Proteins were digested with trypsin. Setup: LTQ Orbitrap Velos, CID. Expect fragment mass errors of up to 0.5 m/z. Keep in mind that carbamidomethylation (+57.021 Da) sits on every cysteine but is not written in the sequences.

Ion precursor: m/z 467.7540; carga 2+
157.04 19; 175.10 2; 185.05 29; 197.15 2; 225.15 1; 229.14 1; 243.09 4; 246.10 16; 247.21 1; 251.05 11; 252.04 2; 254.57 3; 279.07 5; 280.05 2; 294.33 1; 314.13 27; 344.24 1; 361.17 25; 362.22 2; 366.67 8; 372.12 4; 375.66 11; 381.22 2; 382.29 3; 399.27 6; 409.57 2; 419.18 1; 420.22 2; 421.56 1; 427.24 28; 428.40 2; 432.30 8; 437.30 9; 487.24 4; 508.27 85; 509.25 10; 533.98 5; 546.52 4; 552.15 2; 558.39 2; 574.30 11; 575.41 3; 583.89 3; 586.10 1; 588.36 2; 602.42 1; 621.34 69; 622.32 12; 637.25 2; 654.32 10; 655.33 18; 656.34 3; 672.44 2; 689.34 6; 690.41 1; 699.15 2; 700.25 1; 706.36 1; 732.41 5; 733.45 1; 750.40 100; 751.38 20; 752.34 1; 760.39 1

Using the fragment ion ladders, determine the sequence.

Precursor neutral mass is 933.493 Da (m/z 467.7540, charge state 2+).

y series, reading in from the C-terminus, initial value water plus a proton (19.018):
y1 175.10: +156.08 = R
y2 246.10: +71.00 = A
y3 361.17: +115.07 = D
y4 508.27: +147.10 = F
y5 621.34: +113.07 = L/I
y6 750.40: +129.06 = E
Beyond the last y ion, up to the whole peptide (MH+): 184.10 = perhaps A + L/I, or P + S (order unknown)

b ladder, read from the N-terminal end, beginning with a proton (1.007):
b2 185.05: +184.04 = perhaps A + L/I, or P + S (order unknown)
b3 314.13: +129.08 = E
b4 427.24: +113.11 = L/I
b5 574.30: +147.06 = F
b6 689.34: +115.04 = D
From the final b ion to the full peptide (MH+, water subtracted): 227.15 = perhaps A + R, or K/Q + V, or L/I + N (order unknown)

Reading, N- to C-terminus: [gap 184.04]ELFDAR (unresolved stretches are given as masses). L stands for leucine or isoleucine, which have the same mass.

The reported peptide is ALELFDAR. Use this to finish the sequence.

184.04 = AL (calculated 184.121)
Calculated mass 933.492 Da; observed 933.493 Da.

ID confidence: 99%
Ions assigned: a2 or y1-H2O 157.04, y1 175.10, b2 185.05, y2 246.10, y4++ 254.57, b3 314.13, y3 361.17, y3 iso1 362.22, y6++ 375.66, a4 399.27, b4 427.24, b4 iso1 428.40, y7++ 432.30, y4 508.27, y4 iso1 509.25, b5 574.30, b5 iso1 575.41, y5 621.34, y5 iso1 622.32, b6 689.34, b6 iso1 690.41, y6 750.40, y6 iso1 751.38